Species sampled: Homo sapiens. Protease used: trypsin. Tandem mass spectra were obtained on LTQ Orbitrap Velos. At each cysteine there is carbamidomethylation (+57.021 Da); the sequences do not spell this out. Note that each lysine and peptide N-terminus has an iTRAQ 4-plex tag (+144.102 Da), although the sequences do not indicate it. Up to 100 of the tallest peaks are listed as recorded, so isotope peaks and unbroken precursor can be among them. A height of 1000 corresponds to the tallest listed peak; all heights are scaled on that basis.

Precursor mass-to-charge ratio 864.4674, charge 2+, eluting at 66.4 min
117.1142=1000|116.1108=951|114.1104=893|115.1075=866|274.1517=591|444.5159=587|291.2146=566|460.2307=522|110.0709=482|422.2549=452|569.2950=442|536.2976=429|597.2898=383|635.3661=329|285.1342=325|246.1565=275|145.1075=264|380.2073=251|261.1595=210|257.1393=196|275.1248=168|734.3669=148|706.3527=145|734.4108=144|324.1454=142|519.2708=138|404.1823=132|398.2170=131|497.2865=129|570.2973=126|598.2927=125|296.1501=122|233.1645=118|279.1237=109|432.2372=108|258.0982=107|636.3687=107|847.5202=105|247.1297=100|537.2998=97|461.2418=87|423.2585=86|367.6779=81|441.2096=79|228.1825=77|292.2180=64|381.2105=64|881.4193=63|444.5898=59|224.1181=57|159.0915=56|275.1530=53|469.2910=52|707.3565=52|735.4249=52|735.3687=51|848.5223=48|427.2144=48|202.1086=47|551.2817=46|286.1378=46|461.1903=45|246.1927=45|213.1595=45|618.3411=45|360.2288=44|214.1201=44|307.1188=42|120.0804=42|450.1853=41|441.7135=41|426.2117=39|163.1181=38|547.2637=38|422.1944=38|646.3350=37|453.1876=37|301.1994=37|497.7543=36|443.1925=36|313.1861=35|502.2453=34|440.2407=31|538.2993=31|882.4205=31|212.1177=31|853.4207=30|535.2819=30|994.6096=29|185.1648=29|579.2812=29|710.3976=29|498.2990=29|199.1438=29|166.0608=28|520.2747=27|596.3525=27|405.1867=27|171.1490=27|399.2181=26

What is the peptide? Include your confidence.
EWHHFLVVNMK
Confidence: confident, 99%

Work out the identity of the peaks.
tag reporter at 117.1142; tag reporter at 116.1108; tag reporter at 114.1104; tag reporter at 115.1075; b1 at 274.1517; y1 at 291.2146; b2 at 460.2307; H immonium at 110.0709; y2 at 422.2549; a3 at 569.2950; y3 at 536.2976; b3 at 597.2898; y4 at 635.3661; HF internal at 285.1342; a1 at 246.1565; cleaved tag at 145.1075; FL internal at 261.1595; HF-CO internal at 257.1393; HH internal at 275.1248; WH internal at 324.1454; y3-NH3 at 519.2708; HFL internal at 398.2170; HFLV internal at 497.2865; a3 isotope at 570.2973; b3 isotope at 598.2927; WH-CO internal at 296.1501; FL-CO internal at 233.1645; a2 at 432.2372; y4 isotope at 636.3687; y6 at 847.5202; HH-CO internal at 247.1297; y3 isotope at 537.2998; y2 isotope at 423.2585; b5(2+) at 441.2096; y1 isotope at 292.2180; b5 at 881.4193; W immonium at 159.0915; b1 isotope at 275.1530; y6 isotope at 848.5223; HF internal isotope at 286.1378; LV internal at 213.1595; y4-NH3 at 618.3411; FLV internal at 360.2288; VN internal at 214.1201; F immonium at 120.0804; b5(2+) isotope at 441.7135; HHF internal at 422.1944; b6(2+) at 497.7543; VVN internal at 313.1861; y3 2nd isotope at 538.2993; b5 isotope at 882.4205; a5 at 853.4207; LV-CO internal at 185.1648; b3-H2O at 579.2812; VV internal at 199.1438; y3-NH3 isotope at 520.2747; VV-CO internal at 171.1490; HFL internal isotope at 399.2181

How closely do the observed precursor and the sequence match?
m/z calculated: 864.4683. Resulting error: -1.1 ppm.

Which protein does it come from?
Phosphatidylethanolamine-binding protein 1 (PEBP1, P30086), residues 83 to 93.